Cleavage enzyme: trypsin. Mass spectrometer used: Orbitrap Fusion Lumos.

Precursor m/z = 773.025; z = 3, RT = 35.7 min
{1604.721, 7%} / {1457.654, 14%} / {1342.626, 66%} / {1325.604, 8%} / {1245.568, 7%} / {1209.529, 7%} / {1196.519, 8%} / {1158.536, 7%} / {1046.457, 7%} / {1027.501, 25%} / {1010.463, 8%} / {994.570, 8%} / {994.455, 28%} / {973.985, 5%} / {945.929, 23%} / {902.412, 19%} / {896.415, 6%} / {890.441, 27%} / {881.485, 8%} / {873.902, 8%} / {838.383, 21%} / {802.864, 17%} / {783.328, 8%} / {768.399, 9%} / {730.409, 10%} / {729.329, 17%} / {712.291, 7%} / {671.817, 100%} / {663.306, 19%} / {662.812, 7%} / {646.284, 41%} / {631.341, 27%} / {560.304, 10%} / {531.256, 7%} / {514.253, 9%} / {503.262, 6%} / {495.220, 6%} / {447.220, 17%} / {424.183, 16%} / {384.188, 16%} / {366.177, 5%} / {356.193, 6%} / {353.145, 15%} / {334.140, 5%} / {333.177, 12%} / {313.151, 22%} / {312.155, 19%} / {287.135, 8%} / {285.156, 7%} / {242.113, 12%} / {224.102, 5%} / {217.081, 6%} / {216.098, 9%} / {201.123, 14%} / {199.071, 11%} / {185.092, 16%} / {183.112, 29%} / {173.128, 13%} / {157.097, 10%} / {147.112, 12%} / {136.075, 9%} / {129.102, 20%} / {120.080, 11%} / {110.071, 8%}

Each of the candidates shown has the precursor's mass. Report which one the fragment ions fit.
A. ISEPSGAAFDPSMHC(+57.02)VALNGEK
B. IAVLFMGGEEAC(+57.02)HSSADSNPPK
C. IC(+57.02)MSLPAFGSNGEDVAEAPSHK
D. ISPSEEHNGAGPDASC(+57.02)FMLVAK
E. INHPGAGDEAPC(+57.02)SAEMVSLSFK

Answer: A

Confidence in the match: 99%
Assignments: 147.112 y1 | 333.177 y3 | 447.220 y4 | 560.304 y5 | 631.341 y6 | 730.409 y7 | 890.441 y8 | 1027.501 y9 | 1158.536 y10 | 1245.568 y11 | 1342.626 y12 | 671.817 y12++ | 1457.654 y13 | 729.329 y13++ | 1604.721 y14 | 802.864 y14++ | 838.383 y15++ | 873.902 y16++ | 902.412 y17++ | 945.929 y18++ | 994.455 y19++ | 201.123 b2 | 514.253 b5 | 129.102 y1-H2O | 1325.604 y12-NH3 | 662.812 y12-H2O++ | 663.306 y12-NH3++ | 183.112 b2-H2O | 312.155 b3-H2O | 173.128 a2 | 157.097 int PS-CO | 185.092 int PS | 199.071 int SE-H2O | 216.098 int SGA | 217.081 int SE | 224.102 int PSG-H2O | 242.113 int PSG | 285.156 int LNG | 287.135 int SGAA | 313.151 int PSGA | 334.140 int AFD | 356.193 int ALNG | 384.188 int PSGAA | 531.256 int PSGAAF | 712.291 int PSMHC(+57.02)V | 110.071 Imm-H | 120.080 Imm-F